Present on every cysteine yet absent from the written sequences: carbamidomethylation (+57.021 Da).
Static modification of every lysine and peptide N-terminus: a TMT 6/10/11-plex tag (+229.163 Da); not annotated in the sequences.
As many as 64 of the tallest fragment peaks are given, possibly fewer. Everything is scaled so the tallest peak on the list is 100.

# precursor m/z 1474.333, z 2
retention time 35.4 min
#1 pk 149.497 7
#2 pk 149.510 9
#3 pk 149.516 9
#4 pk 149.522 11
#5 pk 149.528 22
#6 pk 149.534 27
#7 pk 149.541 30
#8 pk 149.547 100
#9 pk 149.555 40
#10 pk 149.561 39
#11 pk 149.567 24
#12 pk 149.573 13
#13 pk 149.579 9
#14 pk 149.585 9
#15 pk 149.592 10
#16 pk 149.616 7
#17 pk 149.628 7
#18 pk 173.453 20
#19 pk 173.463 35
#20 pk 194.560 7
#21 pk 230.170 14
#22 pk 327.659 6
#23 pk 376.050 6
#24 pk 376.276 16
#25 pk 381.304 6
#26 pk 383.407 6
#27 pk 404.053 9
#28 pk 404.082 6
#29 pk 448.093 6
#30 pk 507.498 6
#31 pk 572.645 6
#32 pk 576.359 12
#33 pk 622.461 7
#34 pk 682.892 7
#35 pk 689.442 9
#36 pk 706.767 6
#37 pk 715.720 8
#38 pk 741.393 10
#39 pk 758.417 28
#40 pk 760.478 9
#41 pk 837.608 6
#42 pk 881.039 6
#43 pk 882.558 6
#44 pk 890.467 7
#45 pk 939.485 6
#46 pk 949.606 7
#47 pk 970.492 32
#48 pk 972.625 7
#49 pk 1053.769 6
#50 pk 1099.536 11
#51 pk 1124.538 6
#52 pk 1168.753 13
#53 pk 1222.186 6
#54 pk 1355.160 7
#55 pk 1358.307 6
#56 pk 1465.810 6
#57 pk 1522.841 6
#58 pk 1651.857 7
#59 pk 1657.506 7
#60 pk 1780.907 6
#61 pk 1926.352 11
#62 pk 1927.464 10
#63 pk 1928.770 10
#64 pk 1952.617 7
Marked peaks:
- y1+, 376.276
- y3+, 576.359
- y4+, 689.442
- y5+, 760.478
- y7+, 972.625
- y9+, 1168.753
- b4+, 758.417
- b6+, 970.492
- b7+, 1099.536
- b13++, 890.467
- b20++, 1222.186
- b4-NH3+, 741.393
- parent-NH3++, 1465.810
- whole tag, 230.170
Best candidate: AWRDPDEPVLLEEPVVLALAEK (fairly confident)
Calculated mass: 2946.6472 Da; Protein's organism: Homo sapiens; Residues the ladder does not order: A1-D4, P5-D6, P8-E13, P14-V15, V16-L17

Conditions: Sampled organism(s): Homo sapiens. Sample details: material: sperm from semen; clinical group: normal. The digestion used trypsin. The instrument was Orbitrap Fusion, and the fragmentation method was HCD.